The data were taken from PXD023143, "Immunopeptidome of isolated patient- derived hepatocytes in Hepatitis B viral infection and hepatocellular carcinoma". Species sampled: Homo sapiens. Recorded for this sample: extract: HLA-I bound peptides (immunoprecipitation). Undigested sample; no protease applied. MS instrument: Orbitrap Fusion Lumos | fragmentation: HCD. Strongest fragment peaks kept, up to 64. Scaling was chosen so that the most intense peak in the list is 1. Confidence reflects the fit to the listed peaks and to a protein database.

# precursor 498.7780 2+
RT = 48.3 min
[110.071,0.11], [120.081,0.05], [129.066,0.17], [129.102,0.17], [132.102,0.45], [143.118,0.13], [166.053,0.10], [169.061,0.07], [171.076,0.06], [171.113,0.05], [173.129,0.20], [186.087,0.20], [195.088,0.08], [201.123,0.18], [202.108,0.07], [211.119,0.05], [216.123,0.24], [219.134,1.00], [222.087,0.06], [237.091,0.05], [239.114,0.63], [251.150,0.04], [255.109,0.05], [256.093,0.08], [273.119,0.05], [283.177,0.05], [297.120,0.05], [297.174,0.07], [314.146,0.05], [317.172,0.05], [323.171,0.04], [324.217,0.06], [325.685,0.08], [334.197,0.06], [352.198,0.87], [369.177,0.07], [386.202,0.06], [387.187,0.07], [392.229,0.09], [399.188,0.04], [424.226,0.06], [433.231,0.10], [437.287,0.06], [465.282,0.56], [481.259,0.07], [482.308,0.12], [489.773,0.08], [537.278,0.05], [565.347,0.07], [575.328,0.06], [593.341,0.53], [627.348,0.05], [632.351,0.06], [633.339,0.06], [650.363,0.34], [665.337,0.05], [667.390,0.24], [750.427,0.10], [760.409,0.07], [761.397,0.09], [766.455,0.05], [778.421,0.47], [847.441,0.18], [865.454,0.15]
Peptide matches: {"THLLQGQSL": "confident, 99%"}
PTMs: none; Theoretical neutral mass: 995.5400 Da; Intensity explained: 73%; Bonds covered: 7 of 8; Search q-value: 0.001; Protein's organism: Homo sapiens; Order not fixed by the main ion series: T1-H2
Labelled peaks: {"219.134": "y2", "352.198": "b3", "239.114": "b2", "465.282": "b4", "593.341": "b5", "778.421": "b7", "132.102": "y1", "650.363": "b6", "186.087": "QG internal", "201.123": "y2-H2O", "847.441": "b8-H2O", "865.454": "b8", "110.071": "immonium H", "750.427": "a7", "433.231": "b8²⁺", "761.397": "b7-NH3", "489.773": "p-H2O²⁺", "325.685": "b6²⁺", "387.187": "y4-NH3", "760.409": "b7-H2O", "297.174": "b5²⁺", "565.347": "a5", "437.287": "a4", "575.328": "b5-H2O", "633.339": "b6-NH3", "424.226": "b8-H2O²⁺", "632.351": "b6-H2O", "386.202": "y4-H2O", "255.109": "GQS-H2O internal", "314.146": "QGQ internal", "211.119": "a2", "627.348": "y6-H2O", "317.172": "b6-NH3²⁺", "273.119": "GQS internal", "251.150": "HL internal"}